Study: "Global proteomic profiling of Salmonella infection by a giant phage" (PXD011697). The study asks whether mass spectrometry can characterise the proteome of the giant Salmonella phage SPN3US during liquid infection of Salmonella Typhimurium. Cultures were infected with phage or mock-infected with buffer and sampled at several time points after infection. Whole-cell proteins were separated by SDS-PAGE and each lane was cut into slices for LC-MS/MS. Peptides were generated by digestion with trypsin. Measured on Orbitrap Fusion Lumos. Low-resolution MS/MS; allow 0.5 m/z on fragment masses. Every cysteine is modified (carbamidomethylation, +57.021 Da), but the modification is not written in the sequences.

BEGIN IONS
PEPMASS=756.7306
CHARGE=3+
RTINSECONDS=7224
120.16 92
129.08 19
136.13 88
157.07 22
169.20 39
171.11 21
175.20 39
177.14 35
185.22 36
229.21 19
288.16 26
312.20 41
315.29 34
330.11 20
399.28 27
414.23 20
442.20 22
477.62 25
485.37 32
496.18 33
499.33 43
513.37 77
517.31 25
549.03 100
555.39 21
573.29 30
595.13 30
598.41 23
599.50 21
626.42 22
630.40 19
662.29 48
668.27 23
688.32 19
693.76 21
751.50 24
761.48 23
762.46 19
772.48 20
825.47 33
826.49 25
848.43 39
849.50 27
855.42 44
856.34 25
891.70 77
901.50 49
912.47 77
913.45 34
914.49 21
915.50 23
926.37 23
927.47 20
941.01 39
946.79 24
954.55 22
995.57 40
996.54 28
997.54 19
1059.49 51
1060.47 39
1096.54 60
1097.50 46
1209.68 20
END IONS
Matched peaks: 120.16: immonium F, 136.13: immonium Y, 157.07: y(1)-H2O+, 171.11: b(2)+, 175.20: y(1)+, 288.16: y(2)+, 513.37: b(10)++, 549.03: b(11)++, 662.29: y(5)+, 825.47: y(6)+, 855.42: b(8)+, 856.34: b(8)+ 13C, 912.47: y(7)+, 913.45: y(7)+ 13C, 954.55: b(9)+, 1059.49: y(8)+, 1060.47: y(8)+ 13C, 1096.54: b(11)+, 1097.50: b(11)+ 13C, 1209.68: b(12)+
Assignment: GLANRDEVVAAIFSYLNM[+15.9949]LR (near certain)
Molecular formula: C100H162N28O30S
Precursor error: -1.4 ppm
Share of listed intensity explained: 44%
Backbone bonds with an ion: 11 of 19
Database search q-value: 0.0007
Measured neutral mass: 2267.170 Da